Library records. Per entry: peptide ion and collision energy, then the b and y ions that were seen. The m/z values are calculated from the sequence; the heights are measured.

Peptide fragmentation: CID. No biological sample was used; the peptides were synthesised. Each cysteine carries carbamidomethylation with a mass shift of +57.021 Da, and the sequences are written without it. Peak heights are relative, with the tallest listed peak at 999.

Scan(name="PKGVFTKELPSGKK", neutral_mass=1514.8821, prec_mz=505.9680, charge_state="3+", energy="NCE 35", mz_array=[645.874, 685.396, 709.922, 494.295, 516.314, 758.441, 630.361, 567.830, 226.155, 444.253, 629.398, 379.732, 258.661, 382.245, 500.795, 621.348, 1000.583, 529.313, 617.364, 315.684, 419.261, 887.499, 283.176, 549.321, 592.837, 886.536, 147.113, 332.229, 987.583], intensity_array=[999, 599, 490, 410, 410, 290, 190, 180, 160, 160, 160, 110, 70, 70, 70, 70, 70, 50, 50, 40, 40, 40, 30, 30, 30, 30, 20, 10, 10], ion=["y12++", "b13++", "y13++", "y9++", "y5+", "y7+", "b6+", "y10++", "b2+", "b8++", "y6+", "b7++", "y5++", "b4+", "b9++", "b12++", "b9+", "b5+", "y11++", "b6++", "y4+", "b8+", "b3+", "b10++", "b11++", "y8+", "y1+", "y3+", "y9+"])

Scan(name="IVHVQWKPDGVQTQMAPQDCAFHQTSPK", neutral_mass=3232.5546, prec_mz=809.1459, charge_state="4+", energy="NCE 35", mz_array=[708.322, 923.914, 962.122, 743.841, 929.099, 909.970, 886.413, 744.902, 1007.808, 781.688, 874.451, 1065.988, 350.219, 538.253, 763.425, 891.520, 892.093, 697.363, 773.705, 797.384, 577.346, 694.378, 873.390, 844.431, 915.468, 988.573, 1080.039, 1415.637, 449.287, 496.937, 552.303, 560.304, 997.473, 1075.499, 1172.028, 630.348, 691.988, 720.362, 749.337, 824.386, 958.496, 1022.525, 1190.526, 1259.690, 331.198, 432.245, 446.264, 539.623, 595.767, 616.279, 639.333, 658.965, 659.796, 682.019, 710.995, 846.407, 934.779, 968.462, 1029.824, 1040.831, 1103.600, 1195.573, 297.845, 472.551, 496.230, 539.910, 580.814, 582.596, 606.982, 1037.478, 1160.621], intensity_array=[999, 744, 574, 489, 425, 361, 298, 255, 234, 213, 213, 213, 170, 170, 170, 170, 170, 149, 149, 149, 128, 128, 128, 106, 106, 106, 106, 106, 85, 85, 85, 85, 85, 85, 85, 64, 64, 64, 64, 64, 64, 64, 64, 64, 42, 42, 42, 42, 42, 42, 42, 42, 42, 42, 42, 42, 42, 42, 42, 42, 42, 42, 21, 21, 21, 21, 21, 21, 21, 21, 21], ion=["y12++", "y16++", "y25+++", "y13++", "y24+++", "b16++", "y23+++", "b13++", "y26+++", "y21+++", "b15++", "y19++", "b3+", "y9++", "b6+", "b7+", "b23+++", "y6+", "b20+++", "b21+++", "b5+", "b12++", "y15++", "y7+", "y8+", "b8+", "b19++", "y12+", "b4+", "b13+++", "b9++", "y5+", "b26+++", "y9+", "y21++", "b11++", "y18+++", "b19+++", "y20+++", "y22+++", "b17++", "b18++", "y10+", "b11+", "y3+", "y4+", "b7++", "b14+++", "y10++", "y16+++", "b17+++", "y17+++", "y11++", "b18+++", "y19+++", "b22+++", "b24+++", "b25+++", "b27+++", "y27+++", "b9+", "b21++", "b7+++", "y12+++", "y13+++", "y14+++", "b10++", "y15+++", "b16+++", "y18++", "b10+"])

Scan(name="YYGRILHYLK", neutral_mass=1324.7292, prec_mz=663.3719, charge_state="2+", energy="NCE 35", mz_array=[533.777, 590.319, 903.484, 452.245, 1066.547, 766.425, 1179.631, 423.260, 560.319, 540.257, 581.840, 999.610, 260.197, 500.309, 384.155, 786.487, 471.798, 673.403, 942.588, 1162.673, 327.134], intensity_array=[999, 749, 350, 290, 260, 220, 190, 160, 110, 80, 80, 70, 60, 60, 30, 30, 20, 20, 20, 20, 10], ion=["b8++", "b9++", "b7+", "b7++", "b8+", "b6+", "b9+", "y3+", "y4+", "b4+", "y9++", "y8+", "y2+", "y8++", "b3+", "y6+", "y7++", "y5+", "y7+", "y9+", "b2+"])

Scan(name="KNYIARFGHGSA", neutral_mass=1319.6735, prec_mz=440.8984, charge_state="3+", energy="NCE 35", mz_array=[406.208, 596.797, 544.293, 539.775, 401.701, 572.804, 616.320, 458.243, 177.087, 575.257, 802.395, 234.108, 371.167, 915.480], intensity_array=[999, 809, 404, 238, 190, 167, 167, 95, 71, 71, 71, 48, 48, 48], ion=["b3+", "y11++", "b9++", "y10++", "y8++", "b10++", "b11++", "y9++", "y2+", "y6+", "y8+", "y3+", "y4+", "y9+"])

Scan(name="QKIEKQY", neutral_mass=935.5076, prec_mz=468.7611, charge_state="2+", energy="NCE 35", mz_array=[680.361, 438.235, 378.224, 567.277, 182.081, 627.382, 310.140, 370.245, 404.732, 499.287, 257.161, 755.441, 340.684, 314.195], intensity_array=[999, 759, 626, 466, 426, 413, 360, 306, 200, 173, 120, 107, 53, 27], ion=["y5+", "y3+", "b6++", "y4+", "y1+", "b5+", "y2+", "b3+", "y6++", "b4+", "b2+", "b6+", "y5++", "b5++"])

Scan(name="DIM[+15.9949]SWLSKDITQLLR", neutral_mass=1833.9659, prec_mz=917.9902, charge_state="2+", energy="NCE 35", mz_array=[1073.631, 1092.503, 1186.715, 858.504, 860.477, 803.935, 743.477, 730.417, 630.393, 686.901, 1205.587, 603.297, 649.265, 762.349, 830.934, 977.476, 986.599, 1459.827, 376.154, 529.346, 653.821, 717.850, 774.392, 849.381, 1372.795, 1434.693, 1660.861], intensity_array=[999, 922, 692, 615, 538, 461, 384, 307, 230, 230, 230, 154, 154, 154, 154, 154, 154, 154, 77, 77, 77, 77, 77, 77, 77, 77, 77], ion=["y9+", "b9+", "y10+", "y7+", "y14++", "y13++", "y6+", "y12++", "y5+", "y11++", "b10+", "b10++", "b5+", "b6+", "b14++", "b8+", "y8+", "y12+", "b3+", "y4+", "b11++", "b12++", "b13++", "b7+", "y11+", "b12+", "b14+"])

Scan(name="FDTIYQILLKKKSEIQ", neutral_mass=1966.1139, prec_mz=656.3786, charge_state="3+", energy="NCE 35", mz_array=[853.017, 746.450, 910.530, 802.493, 854.488, 263.103, 364.150, 430.764, 487.306, 600.390, 664.419, 543.848, 732.425, 604.330], intensity_array=[999, 889, 340, 290, 90, 80, 50, 50, 30, 30, 30, 20, 20, 10], ion=["y14++", "b12++", "y15++", "y13++", "b14++", "b2+", "b3+", "y7++", "y8++", "y10++", "y11++", "y9++", "y6+", "y5+"])